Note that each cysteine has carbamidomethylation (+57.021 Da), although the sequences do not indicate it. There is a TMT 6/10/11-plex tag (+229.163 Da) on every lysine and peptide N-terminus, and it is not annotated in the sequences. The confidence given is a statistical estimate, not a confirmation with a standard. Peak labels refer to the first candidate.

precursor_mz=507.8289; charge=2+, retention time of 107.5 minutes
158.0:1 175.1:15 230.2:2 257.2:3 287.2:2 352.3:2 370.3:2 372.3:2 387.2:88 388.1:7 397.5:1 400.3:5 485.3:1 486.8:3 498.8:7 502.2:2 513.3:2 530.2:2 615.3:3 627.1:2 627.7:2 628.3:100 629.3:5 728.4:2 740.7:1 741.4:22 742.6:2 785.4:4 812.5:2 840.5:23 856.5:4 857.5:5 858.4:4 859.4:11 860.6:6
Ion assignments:
y1 +R: 175.1
y3 +LV: 387.2
y5 +LD: 615.3
b1 +G: 287.2
b2 +I: 400.3
b3 +L: 513.3
b4 +D: 628.3
b5 +L: 741.4
b6 +V: 840.5
y2-NH3: 257.2
a2: 372.3
a6: 812.5
prec-H2O²⁺: 498.8
y3 isotope: 388.1
b4 isotope: 629.3
b5 isotope: 742.6
Peptide: GILDLVR [fairly confident]; else GLIDLVR [doubtful]
Leucine and isoleucine cannot be told apart here.
Precursor error: -0.4 ppm
Matched intensity: 83%
Bonds covered: 6 of 6
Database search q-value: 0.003
Measured neutral mass: 1013.643 Da

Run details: Source species: Paratrimastix pyriformis. Sample details: material: cells; tmt channels: differential centrifugation subcellular fractions (LOPIT). The peptides come from proteins digested with trypsin. Spectra from Orbitrap Fusion, fragmentation method CID. The fragment scans are low resolution (about ±0.5 m/z).